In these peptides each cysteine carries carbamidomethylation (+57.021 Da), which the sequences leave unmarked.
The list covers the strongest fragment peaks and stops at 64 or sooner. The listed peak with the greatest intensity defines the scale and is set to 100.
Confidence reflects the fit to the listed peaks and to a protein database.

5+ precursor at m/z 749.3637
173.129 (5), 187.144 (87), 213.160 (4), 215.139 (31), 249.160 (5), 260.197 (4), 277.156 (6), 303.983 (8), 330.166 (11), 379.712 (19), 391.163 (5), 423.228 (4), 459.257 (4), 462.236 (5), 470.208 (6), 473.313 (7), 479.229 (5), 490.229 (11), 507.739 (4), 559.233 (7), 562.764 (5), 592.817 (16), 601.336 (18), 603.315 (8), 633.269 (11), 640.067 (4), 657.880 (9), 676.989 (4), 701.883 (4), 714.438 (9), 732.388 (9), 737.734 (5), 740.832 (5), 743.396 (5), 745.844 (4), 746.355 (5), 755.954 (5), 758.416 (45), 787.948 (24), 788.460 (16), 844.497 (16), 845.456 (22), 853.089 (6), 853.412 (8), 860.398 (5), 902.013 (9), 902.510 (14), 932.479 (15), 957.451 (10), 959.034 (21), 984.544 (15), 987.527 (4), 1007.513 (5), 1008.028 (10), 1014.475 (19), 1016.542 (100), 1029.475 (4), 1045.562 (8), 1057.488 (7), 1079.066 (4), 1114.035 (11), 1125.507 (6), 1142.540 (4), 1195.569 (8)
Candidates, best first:
1. DGALCTEKSLGPHSCSANGLGLYLVQGPNLYCYK, probability 0.60
Fragment ions:
y3 470.21
y7++ 479.23
y8++ 507.74
y4 633.27
y5 746.36
y6 860.40
y7 957.45
y8 1014.48
b10-H2O 1057.49
y9-NH3 1125.51
y9 1142.54

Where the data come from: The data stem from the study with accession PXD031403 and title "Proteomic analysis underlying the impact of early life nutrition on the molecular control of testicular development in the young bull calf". The sample derives from Bos taurus. Experimental condition: material: testes parenchyma. The protein sample was treated with trypsin for digestion. Instrument: Q Exactive, HCD.